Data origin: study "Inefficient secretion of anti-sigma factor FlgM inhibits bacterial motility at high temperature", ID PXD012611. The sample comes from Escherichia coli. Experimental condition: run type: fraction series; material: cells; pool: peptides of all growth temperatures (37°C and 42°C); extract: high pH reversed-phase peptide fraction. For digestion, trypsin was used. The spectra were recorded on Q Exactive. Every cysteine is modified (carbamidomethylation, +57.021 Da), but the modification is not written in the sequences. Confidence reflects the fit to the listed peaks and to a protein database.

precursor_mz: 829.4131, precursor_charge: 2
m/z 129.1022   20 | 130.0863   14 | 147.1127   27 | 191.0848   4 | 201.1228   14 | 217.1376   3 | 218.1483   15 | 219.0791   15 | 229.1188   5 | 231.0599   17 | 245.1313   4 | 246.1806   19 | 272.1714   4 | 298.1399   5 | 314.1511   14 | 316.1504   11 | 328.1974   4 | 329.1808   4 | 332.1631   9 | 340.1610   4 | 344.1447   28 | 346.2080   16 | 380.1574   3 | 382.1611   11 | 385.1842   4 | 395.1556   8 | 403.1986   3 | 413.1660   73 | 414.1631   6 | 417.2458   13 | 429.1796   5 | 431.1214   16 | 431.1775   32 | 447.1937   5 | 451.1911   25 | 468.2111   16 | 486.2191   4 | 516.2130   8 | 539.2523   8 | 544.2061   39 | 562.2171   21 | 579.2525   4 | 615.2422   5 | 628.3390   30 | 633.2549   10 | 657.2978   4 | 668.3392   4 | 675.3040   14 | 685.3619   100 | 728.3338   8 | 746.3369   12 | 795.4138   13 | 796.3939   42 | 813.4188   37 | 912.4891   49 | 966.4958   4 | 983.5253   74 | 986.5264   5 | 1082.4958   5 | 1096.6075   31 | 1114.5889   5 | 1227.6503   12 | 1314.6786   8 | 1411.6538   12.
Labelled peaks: 129.1022 y1-H2O+, 130.0863 y1-NH3+, 147.1127 y1+, 191.0848 int SM-CO, 201.1228 y2-NH3+, 217.1376 int MI-CO, 218.1483 y2+, 219.0791 int SM, 229.1188 int DL, 231.0599 b2+, 245.1313 int MI, 314.1511 int LSM-H2O, 316.1504 a3+, 328.1974 y3-H2O+, 329.1808 y3-NH3+, 332.1631 int LSM, 340.1610 int GPNA, 344.1447 b3+, 346.2080 y3+, 385.1842 int NAQA, 403.1986 int SMIA, 413.1660 b4-H2O+, 417.2458 y4+, 431.1775 b4+, 447.1937 int DLSM, 544.2061 b5-H2O+, 562.2171 b5+, 628.3390 y6+, 668.3392 y7-NH3+, 675.3040 b6+, 685.3619 y7+, 728.3338 b7-H2O+, 746.3369 b7+, 796.3939 y8-NH3+, 813.4188 y8+, 912.4891 y9+, 966.4958 y10-NH3+, 983.5253 y10+, 1096.6075 y11+, 1227.6503 y12+, 1314.6786 y13+
Plausible peptides:
  DDLSMIAVQGPNAQAK 0.99
Modifications: none; Chemical formula: C69H116N20O25S; Monoisotopic mass: 1656.8141 Da; Precursor error: -1.5 ppm; Matched intensity: 81%; Bond coverage: 13 of 15; Protein match: Aminomethyltransferase (gcvT, Q8XD32); Residues: 140-155; Order not shown by the fragments: P11-N12